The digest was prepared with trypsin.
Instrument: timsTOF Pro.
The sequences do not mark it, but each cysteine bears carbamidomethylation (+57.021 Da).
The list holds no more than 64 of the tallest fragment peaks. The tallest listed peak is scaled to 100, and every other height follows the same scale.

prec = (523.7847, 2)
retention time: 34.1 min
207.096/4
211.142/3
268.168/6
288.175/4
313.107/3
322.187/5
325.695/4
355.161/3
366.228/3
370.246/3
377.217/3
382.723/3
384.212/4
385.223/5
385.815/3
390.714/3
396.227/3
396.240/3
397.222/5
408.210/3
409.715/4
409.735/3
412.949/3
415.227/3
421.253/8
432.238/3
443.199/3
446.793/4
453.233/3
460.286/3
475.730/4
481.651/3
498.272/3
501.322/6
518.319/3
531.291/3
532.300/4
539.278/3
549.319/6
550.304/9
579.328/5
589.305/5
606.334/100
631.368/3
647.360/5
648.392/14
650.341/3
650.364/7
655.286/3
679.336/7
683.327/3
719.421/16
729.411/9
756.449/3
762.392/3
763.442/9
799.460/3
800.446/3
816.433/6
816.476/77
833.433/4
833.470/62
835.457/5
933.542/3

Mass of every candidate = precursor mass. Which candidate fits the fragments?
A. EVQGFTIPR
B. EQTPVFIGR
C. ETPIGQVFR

Selected: C, ETPIGQVFR.

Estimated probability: 99%
Labelled peaks: internal PI (211.14), internal PIG (268.17), y2+ (322.19), internal PIGQ (396.23), y3+ (421.25), y4+ (549.32), y5-NH3+ (589.31), y5+ (606.33), y6+ (719.42), y7-NH3+ (799.46), y7+ (816.48)